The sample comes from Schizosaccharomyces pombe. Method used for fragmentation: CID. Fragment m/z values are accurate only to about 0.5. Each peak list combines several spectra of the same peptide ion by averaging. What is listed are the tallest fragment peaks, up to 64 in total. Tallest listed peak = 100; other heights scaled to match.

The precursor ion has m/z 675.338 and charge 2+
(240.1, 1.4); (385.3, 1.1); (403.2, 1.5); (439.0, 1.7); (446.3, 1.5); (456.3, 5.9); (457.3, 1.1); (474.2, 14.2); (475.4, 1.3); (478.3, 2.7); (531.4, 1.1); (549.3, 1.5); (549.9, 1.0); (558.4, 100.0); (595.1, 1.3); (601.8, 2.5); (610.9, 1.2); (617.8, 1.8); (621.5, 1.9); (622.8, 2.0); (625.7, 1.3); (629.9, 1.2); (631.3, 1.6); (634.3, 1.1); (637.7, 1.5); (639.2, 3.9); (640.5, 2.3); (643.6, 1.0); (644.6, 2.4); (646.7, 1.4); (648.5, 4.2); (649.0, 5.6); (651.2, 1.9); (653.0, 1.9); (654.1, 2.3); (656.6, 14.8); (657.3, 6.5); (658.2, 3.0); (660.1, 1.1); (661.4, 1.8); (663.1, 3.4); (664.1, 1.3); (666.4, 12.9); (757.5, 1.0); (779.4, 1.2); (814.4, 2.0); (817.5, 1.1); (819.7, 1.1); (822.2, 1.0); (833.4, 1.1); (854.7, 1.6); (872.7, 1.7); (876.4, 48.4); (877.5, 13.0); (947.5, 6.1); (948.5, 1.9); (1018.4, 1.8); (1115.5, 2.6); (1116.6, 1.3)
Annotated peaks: y4 at 478.3 | y8 at 876.4 | y9 at 947.5 | y11 at 1115.5 | y11++ at 558.4 | y12++ at 601.8 | b5 at 474.2 | b5-H2O at 456.3 | prec-H2O++ at 666.4 | b5-H2O M+1 at 457.3 | b5 M+1 at 475.4 | y8 M+1 at 877.5 | y9 M+1 at 948.5 | y11 M+1 at 1116.6
Best candidate: FSPAAPTTVSSER
Estimated probability: 0.99
Mods: none
Molecular formula: C58H92N16O21
Calculated mass: 1348.6623 Da
Intensity explained: 69%
Source protein: SWI/SNF chromatin-remodeling complex subunit sol1 (sol1, O74365)
Order taken from the database: P3-A4, P6-V9, S10-R13